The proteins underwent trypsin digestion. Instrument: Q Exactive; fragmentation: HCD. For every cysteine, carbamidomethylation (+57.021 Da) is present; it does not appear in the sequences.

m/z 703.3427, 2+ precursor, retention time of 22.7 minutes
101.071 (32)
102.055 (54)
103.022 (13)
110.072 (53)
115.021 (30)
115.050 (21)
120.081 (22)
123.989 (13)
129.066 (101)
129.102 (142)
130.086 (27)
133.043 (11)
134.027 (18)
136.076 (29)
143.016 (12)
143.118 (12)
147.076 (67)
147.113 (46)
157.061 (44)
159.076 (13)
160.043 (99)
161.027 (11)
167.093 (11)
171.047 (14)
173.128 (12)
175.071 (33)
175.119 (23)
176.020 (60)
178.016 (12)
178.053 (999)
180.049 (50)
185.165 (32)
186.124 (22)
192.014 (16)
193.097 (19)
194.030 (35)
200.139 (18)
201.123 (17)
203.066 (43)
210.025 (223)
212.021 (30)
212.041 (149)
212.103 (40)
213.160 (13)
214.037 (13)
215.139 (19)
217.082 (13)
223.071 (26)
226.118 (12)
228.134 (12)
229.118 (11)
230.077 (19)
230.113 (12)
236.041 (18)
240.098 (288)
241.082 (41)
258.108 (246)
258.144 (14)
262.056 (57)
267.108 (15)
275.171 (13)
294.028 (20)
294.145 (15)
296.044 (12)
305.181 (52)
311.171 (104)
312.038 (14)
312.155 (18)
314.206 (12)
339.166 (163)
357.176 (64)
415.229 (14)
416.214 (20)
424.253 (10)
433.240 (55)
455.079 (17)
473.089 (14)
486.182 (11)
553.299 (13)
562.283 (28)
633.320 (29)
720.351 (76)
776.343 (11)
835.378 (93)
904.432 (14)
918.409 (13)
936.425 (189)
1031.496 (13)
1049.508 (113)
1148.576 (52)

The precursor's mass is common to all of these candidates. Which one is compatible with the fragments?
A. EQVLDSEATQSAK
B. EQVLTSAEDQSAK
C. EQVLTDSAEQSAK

C, namely EQVLTDSAEQSAK. The b and y ions that match come to 8 for A, 9 for B and 12 for C.

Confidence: 0.99
Marked peaks: 147.113 [y1], 305.181 [y3], 433.240 [y4], 562.283 [y5], 633.320 [y6], 720.351 [y7], 835.378 [y8], 936.425 [y9], 1049.508 [y10], 1148.576 [y11], 258.108 [b2], 357.176 [b3], 129.102 [y1-H2O], 130.086 [y1-NH3], 200.139 [y2-H2O], 201.123 [y2-NH3], 415.229 [y4-H2O], 416.214 [y4-NH3], 918.409 [y9-H2O], 1031.496 [y10-H2O], 240.098 [b2-H2O], 241.082 [b2-NH3], 339.166 [b3-H2O], 553.299 [b5-H2O], 102.055 [a1], 230.113 [a2], 314.206 [int VLT], 101.071 [imm(Q)]